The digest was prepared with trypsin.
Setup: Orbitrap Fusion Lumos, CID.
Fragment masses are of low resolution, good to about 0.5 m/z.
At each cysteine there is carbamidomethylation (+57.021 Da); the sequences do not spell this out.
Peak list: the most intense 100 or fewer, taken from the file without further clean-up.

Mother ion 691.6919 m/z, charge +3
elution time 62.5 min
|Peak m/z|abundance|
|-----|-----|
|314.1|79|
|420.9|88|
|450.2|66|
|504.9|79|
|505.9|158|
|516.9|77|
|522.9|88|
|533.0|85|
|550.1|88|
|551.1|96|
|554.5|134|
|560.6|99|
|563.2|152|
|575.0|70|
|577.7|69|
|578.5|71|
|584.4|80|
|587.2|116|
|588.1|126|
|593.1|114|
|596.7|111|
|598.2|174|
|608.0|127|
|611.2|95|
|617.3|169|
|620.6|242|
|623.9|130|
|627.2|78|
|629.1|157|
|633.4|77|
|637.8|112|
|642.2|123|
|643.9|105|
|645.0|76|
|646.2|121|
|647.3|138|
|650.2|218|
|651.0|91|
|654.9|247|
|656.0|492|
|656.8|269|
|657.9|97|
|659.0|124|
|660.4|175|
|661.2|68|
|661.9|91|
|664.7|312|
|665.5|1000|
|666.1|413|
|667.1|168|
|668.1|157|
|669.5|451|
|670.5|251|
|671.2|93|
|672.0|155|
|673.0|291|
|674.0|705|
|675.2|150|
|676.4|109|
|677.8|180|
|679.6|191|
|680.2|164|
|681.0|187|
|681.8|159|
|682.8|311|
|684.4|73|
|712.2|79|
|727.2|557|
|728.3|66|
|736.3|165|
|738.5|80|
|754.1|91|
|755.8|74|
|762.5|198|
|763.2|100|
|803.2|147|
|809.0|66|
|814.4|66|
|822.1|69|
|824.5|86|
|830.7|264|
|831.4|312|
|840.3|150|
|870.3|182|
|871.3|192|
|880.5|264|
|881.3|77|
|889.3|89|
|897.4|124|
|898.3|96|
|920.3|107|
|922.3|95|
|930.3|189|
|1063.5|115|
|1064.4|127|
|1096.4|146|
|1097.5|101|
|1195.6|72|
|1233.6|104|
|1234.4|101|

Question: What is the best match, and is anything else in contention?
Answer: TLVVHADPDDLGIGGHELSK (confidence 99%)

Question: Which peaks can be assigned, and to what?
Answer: 674.0 [b13(2+)], 727.2 [y7 or y14(2+)], 669.5 [y13(2+)], 831.4 [y16(2+)], 880.5 [y17(2+) or y9-NH3], 762.5 [y15(2+)], 930.3 [y18(2+)], 617.3 [b12(2+)], 736.3 [b7], 505.9 [y10(2+)], 840.3 [y8], 897.4 [y9], 1063.5 [b10], 1233.6 [b12], 420.9 [y8(2+)], 314.1 [b3]

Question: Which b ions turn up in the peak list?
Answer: b3, b7, b10, b12 and b13.

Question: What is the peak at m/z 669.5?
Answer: What appears at m/z 669.5 is y13(2+), namely the last 13 residues (PDDLGIGGHELSK), charge 2+.

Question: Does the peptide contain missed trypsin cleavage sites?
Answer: Zero.